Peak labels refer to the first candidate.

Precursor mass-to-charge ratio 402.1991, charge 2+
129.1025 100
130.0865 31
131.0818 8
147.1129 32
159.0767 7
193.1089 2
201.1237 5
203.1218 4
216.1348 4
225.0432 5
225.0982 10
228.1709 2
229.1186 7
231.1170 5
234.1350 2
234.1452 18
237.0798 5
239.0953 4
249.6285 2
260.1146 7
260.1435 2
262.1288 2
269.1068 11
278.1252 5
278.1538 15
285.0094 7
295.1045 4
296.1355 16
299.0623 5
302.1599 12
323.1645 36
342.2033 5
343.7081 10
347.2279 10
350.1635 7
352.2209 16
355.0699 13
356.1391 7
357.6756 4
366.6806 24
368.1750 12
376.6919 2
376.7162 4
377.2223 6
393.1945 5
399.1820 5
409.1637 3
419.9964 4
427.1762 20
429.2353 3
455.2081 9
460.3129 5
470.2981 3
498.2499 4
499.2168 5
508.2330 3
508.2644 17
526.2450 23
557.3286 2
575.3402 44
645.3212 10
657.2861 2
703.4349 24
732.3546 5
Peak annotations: y_1 at 147.11 | y_2 at 278.15 | y_3 at 377.22 | y_4 at 508.26 | y_5 at 645.32 | y_5 2+ at 323.16 | y_6 at 732.35 | y_6 2+ at 366.68 | b_2 at 159.08 | b_3 at 296.14 | b_4 at 427.18 | b_5 at 526.25 | b_6 at 657.29 | y_1-H2O at 129.10 | y_1-NH3 at 130.09 | y_2-H2O at 260.14 | y_6-H2O 2+ at 357.68 | b_3-H2O at 278.13 | b_4-H2O at 409.16 | b_5-H2O at 508.23 | a_2 at 131.08 | a_4 at 399.18 | a_5 at 498.25 | prec-H2O 2+ at 393.19 | int. SHM at 356.14 | int. HMV at 368.18 | int. SHMV at 455.21 | int. HMVM at 499.22
Candidates:
* ASHMVMK: 0.99
PTMs: none; Monoisotopic mass: 802.3830 Da; Intensity explained: 60%; Bonds covered: 6 of 6; Taxon: Homo sapiens; Precursor neutral mass: 802.384 Da; Peptide ends: one end was not made by the enzyme; Stretches of unproven order: none

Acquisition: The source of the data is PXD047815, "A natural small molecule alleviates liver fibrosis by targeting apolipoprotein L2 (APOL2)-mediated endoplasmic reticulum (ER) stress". The material is from Homo sapiens. Experimental condition: strain: LX-2; material: cell lysate; treatment: TGF-β1. Digestion: trypsin. MS/MS on Q Exactive, fragmentation by HCD.